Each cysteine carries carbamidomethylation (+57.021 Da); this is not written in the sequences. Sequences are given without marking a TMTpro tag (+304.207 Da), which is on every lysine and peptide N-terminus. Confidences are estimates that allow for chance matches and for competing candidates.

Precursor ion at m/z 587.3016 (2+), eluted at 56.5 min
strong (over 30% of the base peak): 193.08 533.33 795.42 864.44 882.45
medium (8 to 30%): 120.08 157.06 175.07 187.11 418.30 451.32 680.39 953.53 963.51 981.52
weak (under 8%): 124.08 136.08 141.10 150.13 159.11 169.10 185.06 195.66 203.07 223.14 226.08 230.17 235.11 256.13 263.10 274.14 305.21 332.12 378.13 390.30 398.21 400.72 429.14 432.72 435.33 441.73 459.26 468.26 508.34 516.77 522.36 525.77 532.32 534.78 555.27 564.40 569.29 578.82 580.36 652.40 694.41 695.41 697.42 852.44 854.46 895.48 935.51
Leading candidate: IDFDSVSS (prob. 0.99)
Precursor mass error: +0.1 ppm | Share of listed intensity explained: 85% | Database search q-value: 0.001 | Source protein: Eukaryotic translation initiation factor 3 subunit K (Eif3k, Q9DBZ5) | Residues: 205-212 | Species: Mus musculus | Neutral mass: 1172.589 Da | Cleavage: one end was not made by the enzyme | Order not fixed by the main ion series: none
Peak annotations:
  882.45 b5+
  864.44 b5-H2O+
  795.42 b4+
  533.33 b2+
  193.08 y2+
  680.39 b3+
  175.07 y2-H2O+
  120.08 immonium F
  418.30 b1+
  981.52 b6+
  963.51 b6-H2O+
  953.53 a6+
  187.11 SV internal
  854.46 a5+
  159.11 SV-CO internal
  263.10 DF internal
  185.06 DS-H2O internal
  274.14 y3-H2O+
  305.21 tag ion
  390.30 a1+
  652.40 a3+
  203.07 DS internal
  378.13 DFD internal
  235.11 DF-CO internal
  169.10 SV-H2O internal

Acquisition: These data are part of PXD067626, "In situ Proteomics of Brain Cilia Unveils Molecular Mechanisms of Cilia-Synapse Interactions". The sample analysed here came from Mus musculus. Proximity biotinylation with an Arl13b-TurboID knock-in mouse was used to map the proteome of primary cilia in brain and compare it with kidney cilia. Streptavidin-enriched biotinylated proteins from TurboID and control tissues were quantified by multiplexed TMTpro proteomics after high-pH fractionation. Sample details: extract: streptavidin-enriched biotinylated proteins; fraction: fraction 3. The peptides result from digestion with trypsin. Frag. method: HCD.